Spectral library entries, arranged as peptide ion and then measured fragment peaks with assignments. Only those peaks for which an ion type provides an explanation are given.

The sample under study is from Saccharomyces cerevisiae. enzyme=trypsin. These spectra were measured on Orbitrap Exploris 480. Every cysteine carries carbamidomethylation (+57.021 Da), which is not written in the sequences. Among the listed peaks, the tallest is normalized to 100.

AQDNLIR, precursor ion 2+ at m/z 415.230
157.111 [8](y1-H2O) 175.119 [71](y1) 183.076 [25](b2-NH3) 200.103 [15](b2)
288.204 [15](y2) 401.289 [12](y3) 515.331 [36](y4) 630.357 [100](y5)
741.393 [35](y6-NH3) 758.417 [10](y6)
Estimated confidence: 0.99